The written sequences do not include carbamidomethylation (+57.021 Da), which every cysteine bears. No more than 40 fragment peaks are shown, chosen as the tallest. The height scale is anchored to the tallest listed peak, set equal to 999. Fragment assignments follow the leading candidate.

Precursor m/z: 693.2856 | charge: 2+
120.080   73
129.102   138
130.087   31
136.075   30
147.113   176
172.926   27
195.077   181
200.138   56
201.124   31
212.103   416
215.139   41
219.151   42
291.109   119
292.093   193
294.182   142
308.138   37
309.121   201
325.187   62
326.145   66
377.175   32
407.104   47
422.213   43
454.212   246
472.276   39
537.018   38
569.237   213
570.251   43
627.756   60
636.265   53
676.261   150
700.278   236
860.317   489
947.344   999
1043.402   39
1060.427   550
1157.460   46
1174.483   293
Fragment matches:
F immonium: 120.080
y1-H2O: 129.102
y1-NH3: 130.087
y1: 147.113
b2-NH3: 195.077
internal LS: 201.124
b2: 212.103
y2: 294.182
b3-H2O: 308.138
b3-NH3: 309.121
internal PNL: 325.187
b3: 326.145
internal CMD: 407.104
y3: 454.212
y4: 569.237
y10-NH3++: 627.756
y10++: 636.265
y5: 700.278
y6: 860.317
y7: 947.344
y8-NH3: 1043.402
y8: 1060.427
y9-NH3: 1157.460
y9: 1174.483
Rank 1: NPNLSCMDCFK - 99%
Monoisotopic mass: 1384.5574 Da
Error: -0.5 ppm
Share of listed intensity explained: 85%
Bonds covered: 10 of 10
Observed mass: 1384.557 Da
Stretches of unproven order: none

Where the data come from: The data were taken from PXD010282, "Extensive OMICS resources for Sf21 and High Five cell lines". The study covers Spodoptera frugiperda and Trichoplusia ni. The sample: strain: High Five; material: cells; extract: tryptic peptides, high pH reversed-phase prefractionated; method: MaxQuant Andromeda peak list, HCD FTMS. Digest: trypsin. Multiply charged fragments may be listed at their singly charged m/z, since the data were charge-deconvoluted.